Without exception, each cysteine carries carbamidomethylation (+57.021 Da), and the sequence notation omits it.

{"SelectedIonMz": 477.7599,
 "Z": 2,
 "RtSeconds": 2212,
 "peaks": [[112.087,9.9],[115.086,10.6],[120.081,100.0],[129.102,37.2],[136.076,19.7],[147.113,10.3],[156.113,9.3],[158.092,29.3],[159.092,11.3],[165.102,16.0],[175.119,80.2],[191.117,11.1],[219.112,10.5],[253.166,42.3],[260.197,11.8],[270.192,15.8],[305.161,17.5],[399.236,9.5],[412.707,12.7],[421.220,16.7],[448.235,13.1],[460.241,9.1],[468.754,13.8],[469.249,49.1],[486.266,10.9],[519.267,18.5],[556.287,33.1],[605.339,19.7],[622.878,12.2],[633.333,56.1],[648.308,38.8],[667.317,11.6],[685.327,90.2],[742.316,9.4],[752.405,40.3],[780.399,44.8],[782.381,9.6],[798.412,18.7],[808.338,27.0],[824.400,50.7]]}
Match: IRESFFR
How sure: near certain
Modifications: none
Calculated monoisotopic mass: 953.5083 Da
Bonds covered: 6 of 6
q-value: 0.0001
From protein: Cytochrome b-c1 complex subunit 8 (UQCRQ, O14949)
Residues: 42-48
Observed mass: 953.505 Da
Residues whose order the peaks leave open: none
Peak identities: {"112.09": "imm R-NH3", "120.08": "imm F", "158.09": "y1-NH3", "175.12": "y1", "253.17": "b2-NH3", "270.19": "b2", "305.16": "y2-NH3", "399.24": "b3", "412.71": "y6-NH3++", "421.22": "y6++", "468.75": "parent-H2O++", "469.25": "y3", "486.27": "b4", "556.29": "y4", "605.34": "a5", "633.33": "b5", "667.32": "y5-H2O", "685.33": "y5", "752.41": "a6", "780.40": "b6", "824.40": "y6-NH3"}

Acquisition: Sampled organism(s): Homo sapiens. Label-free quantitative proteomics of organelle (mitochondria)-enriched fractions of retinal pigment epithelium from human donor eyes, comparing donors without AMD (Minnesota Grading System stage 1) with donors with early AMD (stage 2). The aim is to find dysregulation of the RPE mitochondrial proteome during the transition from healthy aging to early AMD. Sample details: material: retinal pigment epithelium, organelle-enriched fraction; clinical group: early AMD (Minnesota Grading System stage 2). Digestion protease: trypsin. MS instrument: Orbitrap Fusion Lumos.